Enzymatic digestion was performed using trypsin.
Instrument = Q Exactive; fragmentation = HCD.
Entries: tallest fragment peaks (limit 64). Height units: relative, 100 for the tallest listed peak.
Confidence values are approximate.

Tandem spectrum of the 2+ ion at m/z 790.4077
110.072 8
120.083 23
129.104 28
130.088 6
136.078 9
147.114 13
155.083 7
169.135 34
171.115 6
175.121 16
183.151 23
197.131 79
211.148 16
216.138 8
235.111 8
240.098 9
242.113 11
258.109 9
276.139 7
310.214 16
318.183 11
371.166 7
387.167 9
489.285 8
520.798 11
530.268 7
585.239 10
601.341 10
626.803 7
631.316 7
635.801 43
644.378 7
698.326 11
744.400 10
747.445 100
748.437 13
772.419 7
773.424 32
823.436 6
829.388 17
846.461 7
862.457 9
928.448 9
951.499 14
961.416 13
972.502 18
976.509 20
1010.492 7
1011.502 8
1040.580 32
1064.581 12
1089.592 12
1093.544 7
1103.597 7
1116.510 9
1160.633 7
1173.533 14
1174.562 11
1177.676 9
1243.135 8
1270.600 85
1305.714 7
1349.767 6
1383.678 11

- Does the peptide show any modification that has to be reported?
  Yes, list carbamidomethylation on C11.

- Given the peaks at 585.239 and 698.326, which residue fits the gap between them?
  The difference is 113.087, which corresponds to leucine or isoleucine (L/I), residue mass 113.084.

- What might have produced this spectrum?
  VPLPGSTVMLC[Carbamidomethyl]DYK
Confidence in the match: 99%
Other possibilities: n/a

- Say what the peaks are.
  - 1270.600: y11
- 197.131: b2
- 635.801: y11++
- 169.135: a2
- 129.104: y1-H2O
- 310.214: b3
- 1173.533: y10
- 147.114: y1
- 1383.678: y12
- 698.326: y5
- 585.239: y4
- 136.078: imm(Y)
- 928.448: y7
- 1116.510: y9
- 626.803: y11-H2O++
- 130.088: y1-NH3

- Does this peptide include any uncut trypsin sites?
  None were missed.

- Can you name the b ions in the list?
  b2 and b3.

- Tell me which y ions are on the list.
  y1, y4, y5, y7, y9, y10, y11 and y12.

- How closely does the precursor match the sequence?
  The theoretical m/z is 790.3966, which gives an error of +14.1 ppm.